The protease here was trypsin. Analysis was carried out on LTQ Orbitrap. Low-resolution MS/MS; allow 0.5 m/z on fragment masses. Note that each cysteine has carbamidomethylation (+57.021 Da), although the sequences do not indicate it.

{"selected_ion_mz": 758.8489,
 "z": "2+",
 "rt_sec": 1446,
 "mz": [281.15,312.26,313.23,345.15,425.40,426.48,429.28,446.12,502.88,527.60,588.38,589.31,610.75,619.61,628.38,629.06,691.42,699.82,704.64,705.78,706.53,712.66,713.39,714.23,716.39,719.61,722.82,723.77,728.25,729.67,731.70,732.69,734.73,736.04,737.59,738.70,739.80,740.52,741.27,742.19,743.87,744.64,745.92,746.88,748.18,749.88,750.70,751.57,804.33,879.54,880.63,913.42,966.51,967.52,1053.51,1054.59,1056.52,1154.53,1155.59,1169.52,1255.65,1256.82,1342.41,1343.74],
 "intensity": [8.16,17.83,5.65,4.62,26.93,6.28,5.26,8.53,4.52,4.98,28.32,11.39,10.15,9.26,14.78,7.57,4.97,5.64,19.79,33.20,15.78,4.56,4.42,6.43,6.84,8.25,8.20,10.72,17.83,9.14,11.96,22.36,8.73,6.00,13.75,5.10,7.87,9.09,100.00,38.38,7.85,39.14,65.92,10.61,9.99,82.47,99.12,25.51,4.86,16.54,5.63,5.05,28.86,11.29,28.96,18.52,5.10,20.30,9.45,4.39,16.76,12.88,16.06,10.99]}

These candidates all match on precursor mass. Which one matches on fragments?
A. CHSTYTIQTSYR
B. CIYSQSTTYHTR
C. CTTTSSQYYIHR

CTTTSSQYYIHR, listed as C. Per candidate, the matched b and y ions number 4 for A, 2 for B and 12 for C.

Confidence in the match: secure, 99%
Interpreted peaks: y2 = 312.26 | b3-H2O = 345.15 | y3 = 425.40 | y3 isotope = 426.48 | b4-H2O = 446.12 | y8++ = 527.60 | y4 = 588.38 | y4 isotope = 589.31 | y10++ = 628.38 | parent-H2O++ = 749.88 | parent-NH3++ = 750.70 | y6 = 879.54 | y6 isotope = 880.63 | y7 = 966.51 | y7 isotope = 967.52 | y8 = 1053.51 | y8 isotope = 1054.59 | y9 = 1154.53 | y9 isotope = 1155.59 | y10 = 1255.65 | y10 isotope = 1256.82